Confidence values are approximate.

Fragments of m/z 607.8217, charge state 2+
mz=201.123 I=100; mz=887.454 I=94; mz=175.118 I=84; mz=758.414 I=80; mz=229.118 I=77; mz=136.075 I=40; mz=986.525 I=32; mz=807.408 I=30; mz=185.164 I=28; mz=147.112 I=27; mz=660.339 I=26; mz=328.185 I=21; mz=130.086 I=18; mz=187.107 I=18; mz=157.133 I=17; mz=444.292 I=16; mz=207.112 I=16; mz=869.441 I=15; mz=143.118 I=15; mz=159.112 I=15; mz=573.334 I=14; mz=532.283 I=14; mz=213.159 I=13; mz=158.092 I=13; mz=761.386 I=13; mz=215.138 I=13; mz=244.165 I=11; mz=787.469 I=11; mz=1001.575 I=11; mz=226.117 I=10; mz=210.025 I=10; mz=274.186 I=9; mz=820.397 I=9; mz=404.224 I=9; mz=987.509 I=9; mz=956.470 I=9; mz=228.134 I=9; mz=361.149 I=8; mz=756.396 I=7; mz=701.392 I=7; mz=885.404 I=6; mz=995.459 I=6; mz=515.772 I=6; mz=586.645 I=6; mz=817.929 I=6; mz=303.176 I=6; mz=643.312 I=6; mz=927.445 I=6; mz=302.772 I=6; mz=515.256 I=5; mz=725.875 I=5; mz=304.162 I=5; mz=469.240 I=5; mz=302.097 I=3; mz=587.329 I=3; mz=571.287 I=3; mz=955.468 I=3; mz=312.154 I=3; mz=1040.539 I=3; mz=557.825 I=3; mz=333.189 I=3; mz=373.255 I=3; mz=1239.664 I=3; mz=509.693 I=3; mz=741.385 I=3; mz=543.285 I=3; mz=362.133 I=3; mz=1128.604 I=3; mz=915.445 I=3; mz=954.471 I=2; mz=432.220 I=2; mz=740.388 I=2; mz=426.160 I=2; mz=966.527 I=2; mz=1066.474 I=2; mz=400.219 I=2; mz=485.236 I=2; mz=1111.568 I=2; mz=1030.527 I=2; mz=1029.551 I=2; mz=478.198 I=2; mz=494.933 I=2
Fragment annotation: 158.092 y_1-NH3+, 175.118 y_1+, 185.164 int. LV-CO, 201.123 a_2+, 213.159 int. LV, 229.118 b_2+, 274.186 y_2+, 328.185 b_3+, 373.255 y_3+, 444.292 y_4+, 573.334 y_5+, 701.392 y_6+, 741.385 y_7-NH3+, 758.414 y_7+, 869.441 y_8-H2O+, 887.454 y_8+, 986.525 y_9+
Leading candidate: DLVEGQEAVVR
Confidence: 0.99
Alternatives: none
PTMs: none
Formula: C51H87N15O19
Calculated mass: 1213.6303 Da
Error: -1.2 ppm
Bond coverage: 9 of 10
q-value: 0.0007
Neutral mass: 1213.629 Da
Order not shown by the fragments: D1-L2

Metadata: The peptides come from proteins digested with trypsin. Spectra were acquired on Q Exactive.